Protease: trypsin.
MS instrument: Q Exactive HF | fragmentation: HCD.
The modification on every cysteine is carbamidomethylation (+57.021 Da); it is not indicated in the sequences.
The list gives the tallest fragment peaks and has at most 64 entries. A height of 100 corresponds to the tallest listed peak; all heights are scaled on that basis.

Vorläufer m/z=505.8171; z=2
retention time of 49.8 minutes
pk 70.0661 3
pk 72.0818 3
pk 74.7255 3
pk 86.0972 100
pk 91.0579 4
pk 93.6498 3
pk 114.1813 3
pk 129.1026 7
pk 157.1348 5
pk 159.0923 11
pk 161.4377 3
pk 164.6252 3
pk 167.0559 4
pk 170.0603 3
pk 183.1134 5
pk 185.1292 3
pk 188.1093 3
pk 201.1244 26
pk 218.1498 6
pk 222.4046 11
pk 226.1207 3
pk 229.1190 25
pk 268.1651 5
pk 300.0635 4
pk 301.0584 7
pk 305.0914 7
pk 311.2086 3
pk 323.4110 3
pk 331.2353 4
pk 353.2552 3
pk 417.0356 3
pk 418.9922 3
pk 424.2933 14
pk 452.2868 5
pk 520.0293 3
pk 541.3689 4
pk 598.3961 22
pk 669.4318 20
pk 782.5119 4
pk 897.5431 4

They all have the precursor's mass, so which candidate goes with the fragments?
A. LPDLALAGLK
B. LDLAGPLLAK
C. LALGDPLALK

The answer is LDLAGPLLAK, option B.

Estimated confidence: almost certain
Explained peaks: 70.0661 (Imm-P), 86.0972 (Imm-L/I), 129.1026 (y1-H2O), 157.1348 (int. LA-CO), 185.1292 (int. LA), 201.1244 (a2), 218.1498 (y2), 226.1207 (int. AGP), 229.1190 (b2), 268.1651 (int. GPL), 331.2353 (y3), 541.3689 (y5), 598.3961 (y6), 669.4318 (y7), 782.5119 (y8), 897.5431 (y9)